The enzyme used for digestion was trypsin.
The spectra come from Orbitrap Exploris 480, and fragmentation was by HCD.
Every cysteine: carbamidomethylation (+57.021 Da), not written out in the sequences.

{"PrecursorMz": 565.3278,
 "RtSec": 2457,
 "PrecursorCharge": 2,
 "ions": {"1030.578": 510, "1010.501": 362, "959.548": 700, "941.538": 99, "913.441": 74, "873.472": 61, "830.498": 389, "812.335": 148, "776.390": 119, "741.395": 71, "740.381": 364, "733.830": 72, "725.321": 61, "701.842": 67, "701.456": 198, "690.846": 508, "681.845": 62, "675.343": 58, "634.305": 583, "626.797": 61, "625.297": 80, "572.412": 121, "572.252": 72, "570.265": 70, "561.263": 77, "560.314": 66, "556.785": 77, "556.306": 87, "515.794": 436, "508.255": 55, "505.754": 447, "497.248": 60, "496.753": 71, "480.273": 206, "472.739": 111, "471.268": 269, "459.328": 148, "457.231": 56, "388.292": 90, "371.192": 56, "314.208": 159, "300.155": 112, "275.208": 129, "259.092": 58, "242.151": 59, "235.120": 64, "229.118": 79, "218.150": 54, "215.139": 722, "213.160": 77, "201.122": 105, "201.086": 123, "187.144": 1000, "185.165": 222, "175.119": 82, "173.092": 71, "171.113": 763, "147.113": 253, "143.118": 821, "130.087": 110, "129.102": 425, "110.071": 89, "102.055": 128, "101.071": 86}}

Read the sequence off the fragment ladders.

Precursor: m/z 565.3278; charge: 2+; neutral mass: 1128.641 Da.

From a start of water plus a proton (19.018), the y ions read from the C-terminal end:
y1 147.113: +128.095 = K
y2 275.208: +128.095 = K
y3 388.292: +113.084 = L/I
y4 459.328: +71.036 = A
y5 572.412: +113.084 = L/I
y6 701.456: +129.044 = E
y7 830.498: +129.042 = E
y8 959.548: +129.050 = E
y9 1030.578: +71.030 = A
What remains between the final y ion and the whole peptide (MH+)? 99.07 = V

The b ladder begins at 1.007 (a proton) and is read from the N-terminus:
b2 171.113: +170.106 = possibly A + V, or G + L/I (order not shown)
b3 300.155: +129.042 = E

Peptide match VAEEEIALKK; calc. mass 1128.639 Da. The masses do not tell L from I, so that choice is not read from the ladders.

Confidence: 99%
Interpreted peaks: 147.113 -> y1, 275.208 -> y2, 388.292 -> y3, 459.328 -> y4, 572.412 -> y5, 701.456 -> y6, 830.498 -> y7, 959.548 -> y8, 480.273 -> y8²⁺, 1030.578 -> y9, 515.794 -> y9²⁺, 171.113 -> b2, 300.155 -> b3, 129.102 -> y1-H2O, 130.087 -> y1-NH3, 941.538 -> y8-H2O, 471.268 -> y8-H2O²⁺, 143.118 -> a2, 173.092 -> int(AE-CO), 201.086 -> int(AE), 259.092 -> int(EE), 102.055 -> imm E
Probable co-eluting peptide: TLVIGAEPHTDEQRK (3+, m/z 565.30): 215.139 -> b2, 314.208 -> b3, 560.314 -> y4, 675.343 -> y5, 776.390 -> y6, 1010.501 -> y8